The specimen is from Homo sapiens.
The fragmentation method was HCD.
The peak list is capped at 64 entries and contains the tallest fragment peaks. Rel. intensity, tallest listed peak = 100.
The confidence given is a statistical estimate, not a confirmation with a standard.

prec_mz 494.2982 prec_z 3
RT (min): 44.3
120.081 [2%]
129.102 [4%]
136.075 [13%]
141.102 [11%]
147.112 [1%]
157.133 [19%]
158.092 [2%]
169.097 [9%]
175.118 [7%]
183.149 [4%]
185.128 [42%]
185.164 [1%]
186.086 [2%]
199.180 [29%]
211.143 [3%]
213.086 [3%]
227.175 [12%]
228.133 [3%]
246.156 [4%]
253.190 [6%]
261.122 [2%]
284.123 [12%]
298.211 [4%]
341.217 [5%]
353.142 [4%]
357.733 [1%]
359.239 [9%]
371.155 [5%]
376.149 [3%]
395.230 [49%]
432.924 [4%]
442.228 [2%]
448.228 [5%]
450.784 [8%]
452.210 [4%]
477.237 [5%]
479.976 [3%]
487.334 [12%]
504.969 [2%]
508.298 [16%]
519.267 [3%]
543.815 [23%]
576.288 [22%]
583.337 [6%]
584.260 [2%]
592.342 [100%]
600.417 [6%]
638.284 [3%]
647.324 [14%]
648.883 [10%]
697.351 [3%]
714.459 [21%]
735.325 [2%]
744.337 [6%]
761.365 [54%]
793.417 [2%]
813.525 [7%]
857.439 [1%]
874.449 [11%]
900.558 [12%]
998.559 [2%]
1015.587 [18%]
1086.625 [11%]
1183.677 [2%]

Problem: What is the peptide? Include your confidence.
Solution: LALPADSVNIKILN, 90%

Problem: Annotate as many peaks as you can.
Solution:
ion	m/z
int PA-CO	141.10
a2	157.13
int PA	169.10
int LP-CO	183.15
b2	185.13
int LP	211.14
b3	298.21
y6^2	357.73
y11^3	395.23
y12^3	432.92
y8^2	450.78
y4	487.33
y9^2	508.30
y10^2	543.82
y11-H2O^2	583.34
y11^2	592.34
y5	600.42
y12^2	648.88
y6	714.46
y7	813.53
y8	900.56
y9-NH3	998.56
y9	1015.59
y10	1086.63
y11	1183.68